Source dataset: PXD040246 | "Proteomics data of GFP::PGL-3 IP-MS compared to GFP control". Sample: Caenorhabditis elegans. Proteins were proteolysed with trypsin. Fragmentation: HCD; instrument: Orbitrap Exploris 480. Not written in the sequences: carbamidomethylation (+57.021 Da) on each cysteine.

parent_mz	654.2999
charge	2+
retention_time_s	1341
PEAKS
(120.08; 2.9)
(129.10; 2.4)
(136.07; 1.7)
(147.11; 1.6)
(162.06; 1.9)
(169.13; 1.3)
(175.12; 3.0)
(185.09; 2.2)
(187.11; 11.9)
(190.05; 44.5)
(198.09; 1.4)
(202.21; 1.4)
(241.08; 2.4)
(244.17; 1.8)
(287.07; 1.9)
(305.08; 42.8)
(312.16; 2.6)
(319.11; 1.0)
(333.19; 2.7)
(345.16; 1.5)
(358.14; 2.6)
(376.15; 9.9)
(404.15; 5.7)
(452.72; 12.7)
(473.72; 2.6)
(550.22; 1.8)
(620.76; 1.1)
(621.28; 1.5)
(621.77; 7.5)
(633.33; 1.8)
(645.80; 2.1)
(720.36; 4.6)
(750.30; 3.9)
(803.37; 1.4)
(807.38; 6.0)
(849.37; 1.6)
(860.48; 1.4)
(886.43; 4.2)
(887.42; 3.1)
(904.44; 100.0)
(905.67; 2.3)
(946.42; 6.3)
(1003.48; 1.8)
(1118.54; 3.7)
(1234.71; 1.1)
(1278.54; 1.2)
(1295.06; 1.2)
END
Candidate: [Acetyl]-M[Oxidation]DVPSSSNVTGR [confident, 99%]
Mods: acetylation on the N-terminus and oxidation on M1 | Theoretical neutral mass: 1306.5823 Da | Intensity explained: 77% | Bond coverage: 7 of 11 | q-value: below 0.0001 | Taxon: Caenorhabditis elegans | Observed mass: 1306.585 Da | Stretches of unproven order: P4-S5, S7-V9, T10-G11
Annotated peaks: 175.12 -> y1; 333.19 -> y3; 633.33 -> y6; 720.36 -> y7; 904.44 -> y9; 452.72 -> y9++; 1118.54 -> y11; 190.05 -> b1; 305.08 -> b2; 404.15 -> b3; 886.43 -> y9-H2O; 887.42 -> y9-NH3; 241.08 -> b2-CH4SO; 287.07 -> b2-H2O; 162.06 -> a1; 376.15 -> a3; 185.09 -> int. PS; 312.16 -> int. DVP